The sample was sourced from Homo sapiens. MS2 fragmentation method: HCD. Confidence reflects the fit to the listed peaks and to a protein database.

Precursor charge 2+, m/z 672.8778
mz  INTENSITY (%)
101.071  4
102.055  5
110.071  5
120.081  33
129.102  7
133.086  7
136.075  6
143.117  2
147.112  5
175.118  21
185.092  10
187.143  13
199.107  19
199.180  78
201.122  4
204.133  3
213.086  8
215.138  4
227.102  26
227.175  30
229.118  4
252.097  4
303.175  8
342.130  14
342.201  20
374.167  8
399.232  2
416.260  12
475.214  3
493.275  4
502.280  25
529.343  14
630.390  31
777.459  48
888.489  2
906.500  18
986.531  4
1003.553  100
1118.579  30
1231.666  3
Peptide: LLDPEFTLLQR (prob. 99%)
Modified residues: none
Calculated monoisotopic mass: 1343.7449 Da
Precursor mass error: -2.9 ppm
Matched intensity: 94%
Organism: Homo sapiens
Observed mass: 1343.741 Da
Assigned peaks:
101.071: imm(Q)
102.055: imm(E)
120.081: imm(F)
175.118: y1
185.092: int(DP-CO)
187.143: int(TL-CO)
199.107: int(PE-CO)
199.180: a2
201.122: int(LD-CO)
213.086: int(DP)
215.138: int(TL)
227.102: int(PE)
227.175: b2
229.118: int(LD)
303.175: y2
342.130: int(DPE)
342.201: b3
374.167: int(PEF)
399.232: y3-NH3
416.260: y3
475.214: int(PEFT)
493.275: y8-H2O 2+
502.280: y8 2+
529.343: y4
630.390: y5
777.459: y6
888.489: y7-H2O
906.500: y7
986.531: y8-NH3
1003.553: y8
1118.579: y9
1231.666: y10